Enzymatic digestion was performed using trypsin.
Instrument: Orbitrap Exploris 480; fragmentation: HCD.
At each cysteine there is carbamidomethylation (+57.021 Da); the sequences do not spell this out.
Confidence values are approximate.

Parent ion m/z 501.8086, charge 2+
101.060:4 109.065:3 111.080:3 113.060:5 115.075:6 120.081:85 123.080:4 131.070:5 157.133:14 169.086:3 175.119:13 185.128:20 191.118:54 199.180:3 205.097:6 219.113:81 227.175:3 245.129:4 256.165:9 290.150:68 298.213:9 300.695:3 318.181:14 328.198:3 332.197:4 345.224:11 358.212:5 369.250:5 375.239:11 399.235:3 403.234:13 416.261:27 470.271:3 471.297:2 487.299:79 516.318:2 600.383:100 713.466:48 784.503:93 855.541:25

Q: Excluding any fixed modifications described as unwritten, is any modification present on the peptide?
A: Negative.

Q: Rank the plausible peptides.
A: FAALLAAGLR
Confidence: very high
Other contenders: -

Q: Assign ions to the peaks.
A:
imm. F: 120.081
internal AL-CO: 157.133
y1: 175.119
internal AL: 185.128
a2: 191.118
internal LL-CO: 199.180
b2: 219.113
internal LL: 227.175
internal AAL: 256.165
b3: 290.150
internal ALL: 298.213
y6++: 300.695
y3-NH3: 328.198
y3: 345.224
internal AALL: 369.250
a4: 375.239
y4-NH3: 399.235
b4: 403.234
y4: 416.261
y5-NH3: 470.271
y5: 487.299
b5: 516.318
y6: 600.383
y7: 713.466
y8: 784.503
y9: 855.541

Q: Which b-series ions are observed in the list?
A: b2, b3, b4 and b5.

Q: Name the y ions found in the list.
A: y1, y3, y4, y5, y6, y7, y8 and y9.

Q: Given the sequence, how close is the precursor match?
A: By calculation the m/z is 501.8084, which means an error of +0.4 ppm.